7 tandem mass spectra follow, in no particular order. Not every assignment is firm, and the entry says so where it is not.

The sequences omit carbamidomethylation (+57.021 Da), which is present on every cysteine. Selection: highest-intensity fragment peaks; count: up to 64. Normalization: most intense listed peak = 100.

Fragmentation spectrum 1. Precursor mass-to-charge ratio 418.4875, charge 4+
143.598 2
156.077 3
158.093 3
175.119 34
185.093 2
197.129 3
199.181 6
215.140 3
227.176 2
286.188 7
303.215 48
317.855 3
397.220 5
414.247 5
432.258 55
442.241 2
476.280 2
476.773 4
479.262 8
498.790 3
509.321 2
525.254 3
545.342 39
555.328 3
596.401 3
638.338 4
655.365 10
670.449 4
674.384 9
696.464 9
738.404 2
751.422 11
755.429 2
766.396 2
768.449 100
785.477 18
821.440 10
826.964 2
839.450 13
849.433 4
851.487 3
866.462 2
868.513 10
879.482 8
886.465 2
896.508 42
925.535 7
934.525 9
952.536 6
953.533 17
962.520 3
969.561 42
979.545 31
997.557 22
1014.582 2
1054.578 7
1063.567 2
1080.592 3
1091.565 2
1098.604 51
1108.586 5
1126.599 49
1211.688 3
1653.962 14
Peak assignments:
m/z 143.598: y2-NH3++
m/z 158.093: y1-NH3+
m/z 175.119: y1+
m/z 199.181: a2+
m/z 227.176: b2+
m/z 286.188: y2-NH3+
m/z 303.215: y2+
m/z 414.247: y3-H2O+
m/z 432.258: y3+
m/z 545.342: y4+
m/z 596.401: b5+
m/z 674.384: y5+
m/z 751.422: b7-NH3+
m/z 768.449: b7+
m/z 868.513: a8+
m/z 879.482: b8-NH3+
m/z 886.465: y7-NH3+
m/z 896.508: b8+
m/z 969.561: a9+
m/z 979.545: b9-H2O+
m/z 997.557: b9+
m/z 1098.604: a10+
m/z 1108.586: b10-H2O+
m/z 1126.599: b10+
ID: LLRGRGDQTEIEKR
Reliability: very high, 99%
Bonds covered: 9 of 13 | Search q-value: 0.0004

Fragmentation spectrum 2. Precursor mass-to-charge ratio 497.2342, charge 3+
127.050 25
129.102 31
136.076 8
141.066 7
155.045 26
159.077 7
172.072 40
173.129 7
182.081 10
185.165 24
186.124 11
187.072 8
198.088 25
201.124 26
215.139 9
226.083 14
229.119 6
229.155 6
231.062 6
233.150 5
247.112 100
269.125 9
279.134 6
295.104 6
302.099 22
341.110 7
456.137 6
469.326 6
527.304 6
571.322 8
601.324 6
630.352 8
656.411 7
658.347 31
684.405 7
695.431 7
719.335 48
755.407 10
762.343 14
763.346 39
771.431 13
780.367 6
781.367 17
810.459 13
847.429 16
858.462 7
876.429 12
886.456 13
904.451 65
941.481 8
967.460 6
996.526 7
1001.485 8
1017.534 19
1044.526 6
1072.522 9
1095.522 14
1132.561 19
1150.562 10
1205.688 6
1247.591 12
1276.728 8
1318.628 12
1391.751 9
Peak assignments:
m/z 155.045: b2-NH3+
m/z 159.077: AD-CO internal
m/z 172.072: b2+
m/z 186.124: GK internal
m/z 187.072: AD internal
m/z 201.124: DL-CO internal
m/z 226.083: b3-NH3+
m/z 229.119: DL internal
m/z 231.062: DD internal
m/z 247.112: y2+
m/z 302.099: ADD internal
m/z 341.110: b4-NH3+
m/z 456.137: b5-NH3+
m/z 719.335: y6+
m/z 847.429: y7+
m/z 904.451: y8+
m/z 967.460: b10-NH3+
m/z 1017.534: y9+
m/z 1095.522: b11-NH3+
m/z 1132.561: y10+
m/z 1247.591: y11+
m/z 1318.628: y12+
ID: GNADDLGKGRQMPM
Reliability: very high, 99%
Bonds covered: 8 of 13 | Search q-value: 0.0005

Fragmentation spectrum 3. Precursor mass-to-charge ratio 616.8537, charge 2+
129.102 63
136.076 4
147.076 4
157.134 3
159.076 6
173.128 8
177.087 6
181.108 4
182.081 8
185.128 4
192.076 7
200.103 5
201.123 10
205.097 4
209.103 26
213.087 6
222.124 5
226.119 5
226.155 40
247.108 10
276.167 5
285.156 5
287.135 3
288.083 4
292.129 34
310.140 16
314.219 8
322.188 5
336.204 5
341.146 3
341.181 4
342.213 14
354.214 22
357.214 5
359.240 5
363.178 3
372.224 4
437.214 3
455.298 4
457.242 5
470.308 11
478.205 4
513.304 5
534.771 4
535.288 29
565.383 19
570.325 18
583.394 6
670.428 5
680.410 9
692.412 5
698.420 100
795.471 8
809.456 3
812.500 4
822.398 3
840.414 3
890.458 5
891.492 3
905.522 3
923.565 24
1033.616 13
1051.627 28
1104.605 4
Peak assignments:
m/z 136.076: immonium Y
m/z 182.081: y1+
m/z 213.087: DP internal
m/z 226.119: b3-NH3+
m/z 226.155: PK internal
m/z 292.129: y2-H2O+
m/z 310.140: y2+
m/z 314.219: a4+
m/z 341.181: DPK internal
m/z 342.213: b4+
m/z 354.214: PKQ internal
m/z 357.214: KID internal
m/z 470.308: b5+
m/z 535.288: y4+
m/z 565.383: b6-H2O+
m/z 583.394: b6+
m/z 670.428: a7+
m/z 680.410: b7-H2O+
m/z 698.420: b7+
m/z 795.471: b8+
m/z 891.492: y7+
m/z 923.565: b9+
m/z 1033.616: b10-H2O+
m/z 1051.627: b10+
m/z 1104.605: y10+
ID: KGGVKIDPKQY
Reliability: very high, 99%
Bonds covered: 8 of 10 | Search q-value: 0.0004

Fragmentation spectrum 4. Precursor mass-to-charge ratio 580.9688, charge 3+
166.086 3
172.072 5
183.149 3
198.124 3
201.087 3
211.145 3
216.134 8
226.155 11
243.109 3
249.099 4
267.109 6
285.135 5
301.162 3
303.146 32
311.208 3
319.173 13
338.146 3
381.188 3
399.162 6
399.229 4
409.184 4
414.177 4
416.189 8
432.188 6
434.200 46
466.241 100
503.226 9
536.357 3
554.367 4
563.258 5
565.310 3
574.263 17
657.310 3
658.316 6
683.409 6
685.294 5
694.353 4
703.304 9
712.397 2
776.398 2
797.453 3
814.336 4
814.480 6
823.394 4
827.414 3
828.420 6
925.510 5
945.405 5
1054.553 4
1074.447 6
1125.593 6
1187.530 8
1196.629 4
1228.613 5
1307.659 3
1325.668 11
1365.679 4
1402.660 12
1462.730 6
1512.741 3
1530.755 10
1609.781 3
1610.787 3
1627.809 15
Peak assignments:
m/z 166.086: y1+
m/z 183.149: a2+
m/z 211.145: b2+
m/z 243.109: y4-H2O++
m/z 285.135: y2-H2O+
m/z 303.146: y2+
m/z 338.146: AEH internal
m/z 409.184: AAEH internal
m/z 414.177: y3-H2O+
m/z 416.189: y7++
m/z 432.188: y3+
m/z 503.226: y4+
m/z 536.357: b5-H2O+
m/z 554.367: b5+
m/z 574.263: y5+
m/z 658.316: y11++
m/z 683.409: PKSKLE internal
m/z 685.294: y6-H2O+
m/z 703.304: y6+
m/z 814.336: y7-NH3+
m/z 945.405: y8+
m/z 1074.447: y9+
m/z 1187.530: y10+
m/z 1402.660: y12+
m/z 1512.741: y13-H2O+
m/z 1530.755: y13+
m/z 1610.787: y14-NH3+
m/z 1627.809: y14+
ID: IPKSKLENQEAAEHF
Reliability: very high, 99%
Bonds covered: 14 of 14 | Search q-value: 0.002

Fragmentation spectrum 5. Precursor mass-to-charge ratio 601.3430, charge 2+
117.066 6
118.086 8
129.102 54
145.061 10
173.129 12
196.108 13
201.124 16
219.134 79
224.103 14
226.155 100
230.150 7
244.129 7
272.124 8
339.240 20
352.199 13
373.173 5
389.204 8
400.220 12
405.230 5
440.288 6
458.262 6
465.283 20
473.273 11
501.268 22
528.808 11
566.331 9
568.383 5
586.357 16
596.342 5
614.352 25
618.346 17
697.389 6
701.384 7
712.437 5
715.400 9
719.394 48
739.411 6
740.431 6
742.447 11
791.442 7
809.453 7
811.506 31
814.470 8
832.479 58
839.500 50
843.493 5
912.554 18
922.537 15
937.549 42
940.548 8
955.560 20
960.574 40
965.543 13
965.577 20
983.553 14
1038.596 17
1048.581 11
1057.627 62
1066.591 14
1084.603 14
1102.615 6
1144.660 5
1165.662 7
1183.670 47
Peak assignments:
m/z 117.066: a2+
m/z 118.086: y1+
m/z 145.061: b2+
m/z 201.124: y2-H2O+
m/z 219.134: y2+
m/z 224.103: b3-H2O+
m/z 226.155: PK internal
m/z 230.150: TK internal
m/z 244.129: KD internal
m/z 272.124: DGV internal
m/z 339.240: PKI internal
m/z 352.199: b4-H2O+
m/z 373.173: DGVT internal
m/z 400.220: KDGV internal
m/z 405.230: b8-H2O++
m/z 440.288: PKIT internal
m/z 458.262: ITKD internal
m/z 465.283: b5-H2O+
m/z 566.331: b6-H2O+
m/z 568.383: PKITK internal
m/z 618.346: y6+
m/z 701.384: y7-H2O+
m/z 712.437: b7+
m/z 719.394: y7+
m/z 809.453: b8-H2O+
m/z 814.470: y8-H2O+
m/z 832.479: y8+
m/z 955.560: a10+
m/z 960.574: y9+
m/z 965.543: b10-H2O+
m/z 983.553: b10+
m/z 1057.627: y10+
m/z 1066.591: b11-H2O+
m/z 1084.603: b11+
m/z 1144.660: y11+
ID: GSPKITKDGVTV
Reliability: very high, 99%
Bonds covered: 9 of 11 | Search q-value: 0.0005

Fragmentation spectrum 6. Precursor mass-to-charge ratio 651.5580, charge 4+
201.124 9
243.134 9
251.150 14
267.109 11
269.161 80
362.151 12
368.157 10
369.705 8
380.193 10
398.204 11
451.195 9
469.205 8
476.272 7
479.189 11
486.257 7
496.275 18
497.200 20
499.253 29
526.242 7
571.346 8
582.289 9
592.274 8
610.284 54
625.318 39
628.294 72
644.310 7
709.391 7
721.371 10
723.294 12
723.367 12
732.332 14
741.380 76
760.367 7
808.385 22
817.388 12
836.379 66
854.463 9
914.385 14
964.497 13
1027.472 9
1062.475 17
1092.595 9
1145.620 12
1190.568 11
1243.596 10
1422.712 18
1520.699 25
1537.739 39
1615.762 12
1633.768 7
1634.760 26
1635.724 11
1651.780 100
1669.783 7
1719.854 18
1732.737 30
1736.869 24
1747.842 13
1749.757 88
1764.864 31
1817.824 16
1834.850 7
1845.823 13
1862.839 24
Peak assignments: none made
ID: unknown

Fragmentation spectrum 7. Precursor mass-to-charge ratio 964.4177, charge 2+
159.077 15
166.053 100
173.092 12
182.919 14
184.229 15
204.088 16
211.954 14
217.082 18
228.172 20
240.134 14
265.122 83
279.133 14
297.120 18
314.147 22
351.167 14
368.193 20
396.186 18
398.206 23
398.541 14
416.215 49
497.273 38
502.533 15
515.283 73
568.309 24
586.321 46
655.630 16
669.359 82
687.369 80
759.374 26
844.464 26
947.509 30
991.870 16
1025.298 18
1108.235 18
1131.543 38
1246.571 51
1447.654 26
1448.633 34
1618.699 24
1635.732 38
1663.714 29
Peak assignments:
m/z 159.077: b2+
m/z 166.053: y1+
m/z 265.122: y2+
m/z 759.374: b8+
m/z 1131.543: b12+
m/z 1246.571: b13+
m/z 1447.654: b15+
m/z 1635.732: a17+
m/z 1663.714: b17+
ID: GTSSGNVRISGDDSNSEVM(+15.99)
Reliability: high, 90%
Bonds covered: 7 of 18 | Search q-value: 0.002

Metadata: The origin of the sample is Caenorhabditis elegans. Proteins were digested with chymotrypsin.